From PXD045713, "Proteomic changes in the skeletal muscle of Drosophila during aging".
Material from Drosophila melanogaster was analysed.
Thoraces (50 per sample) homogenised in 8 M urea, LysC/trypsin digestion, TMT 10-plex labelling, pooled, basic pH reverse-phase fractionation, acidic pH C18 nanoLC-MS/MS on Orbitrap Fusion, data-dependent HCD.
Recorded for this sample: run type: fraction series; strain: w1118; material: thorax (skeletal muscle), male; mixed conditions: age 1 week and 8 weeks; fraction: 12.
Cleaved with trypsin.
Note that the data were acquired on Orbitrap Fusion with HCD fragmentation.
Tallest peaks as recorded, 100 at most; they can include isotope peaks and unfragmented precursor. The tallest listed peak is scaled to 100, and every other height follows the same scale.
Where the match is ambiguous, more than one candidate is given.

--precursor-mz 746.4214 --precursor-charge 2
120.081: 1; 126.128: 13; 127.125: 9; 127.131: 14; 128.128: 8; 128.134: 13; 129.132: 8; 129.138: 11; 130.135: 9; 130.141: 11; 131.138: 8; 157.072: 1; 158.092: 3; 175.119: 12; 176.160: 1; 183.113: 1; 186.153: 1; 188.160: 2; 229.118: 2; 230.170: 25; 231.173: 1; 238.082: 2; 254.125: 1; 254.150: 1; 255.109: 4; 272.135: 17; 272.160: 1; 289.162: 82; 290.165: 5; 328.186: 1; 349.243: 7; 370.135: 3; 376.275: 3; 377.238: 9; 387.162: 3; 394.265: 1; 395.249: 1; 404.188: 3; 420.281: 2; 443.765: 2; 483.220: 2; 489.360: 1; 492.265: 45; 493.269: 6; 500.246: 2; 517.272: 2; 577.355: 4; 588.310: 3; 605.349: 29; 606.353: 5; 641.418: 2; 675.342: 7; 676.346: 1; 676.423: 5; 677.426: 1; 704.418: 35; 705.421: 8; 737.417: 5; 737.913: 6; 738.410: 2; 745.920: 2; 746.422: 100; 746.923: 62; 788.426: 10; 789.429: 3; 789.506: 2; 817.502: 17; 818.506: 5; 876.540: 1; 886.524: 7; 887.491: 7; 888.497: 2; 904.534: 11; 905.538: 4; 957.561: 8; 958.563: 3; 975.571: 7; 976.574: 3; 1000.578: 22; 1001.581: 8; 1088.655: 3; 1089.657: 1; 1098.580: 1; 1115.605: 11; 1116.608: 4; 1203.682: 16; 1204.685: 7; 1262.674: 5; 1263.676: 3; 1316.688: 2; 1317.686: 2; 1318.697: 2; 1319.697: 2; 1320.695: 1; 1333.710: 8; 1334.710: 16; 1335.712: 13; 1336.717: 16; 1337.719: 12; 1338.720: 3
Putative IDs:
1) (+229.16)-FDLVLSALDNR 99%
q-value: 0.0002
Protein: SUMO-activating enzyme subunit (Uba2, Q7KJV6)
Position in protein: 111-121
Species: Drosophila melanogaster
Observed mass: 1490.828 Da
Order not fixed by the main ion series: none
Annotated peaks: {"120.08": "immonium F", "126.13": "reporter ion", "127.13": "reporter ion", "127.13": "reporter ion", "128.13": "reporter ion", "128.13": "reporter ion", "129.13": "reporter ion", "129.14": "reporter ion", "130.14": "reporter ion", "130.14": "reporter ion", "131.14": "reporter ion", "158.09": "y1-NH3", "175.12": "y1", "229.12": "int. DL", "230.17": "tag ion", "231.17": "tag ion iso1", "254.15": "int. LSA-H2O", "272.14": "y2-NH3", "272.16": "int. LSA", "289.16": "y2", "290.17": "y2 iso1", "328.19": "int. DLV", "349.24": "a1", "377.24": "b1", "387.16": "y3-NH3", "404.19": "y3", "492.27": "b2", "493.27": "b2 iso1", "500.25": "y4-NH3", "517.27": "y4", "577.36": "a3", "588.31": "y5", "605.35": "b3", "606.35": "b3 iso1", "675.34": "y6", "676.35": "y6 iso1", "676.42": "a4", "677.43": "a4 iso1", "704.42": "b4", "705.42": "b4 iso1", "737.42": "precursor-H2O++", "737.91": "precursor-NH3++", "738.41": "precursor-NH3++ iso1", "746.42": "precursor++", "746.92": "precursor++ iso1", "788.43": "y7", "789.43": "y7 iso1", "789.51": "a5", "817.50": "b5", "818.51": "b5 iso1", "876.54": "a6", "886.52": "b6-H2O", "887.49": "y8", "888.50": "y8 iso1", "904.53": "b6", "905.54": "b6 iso1", "957.56": "b7-H2O", "958.56": "b7-H2O iso1", "975.57": "b7", "976.57": "b7 iso1", "1000.58": "y9", "1001.58": "y9 iso1", "1088.66": "b8", "1089.66": "b8 iso1", "1098.58": "y10-NH3", "1115.61": "y10", "1116.61": "y10 iso1", "1203.68": "b9", "1204.69": "b9 iso1"}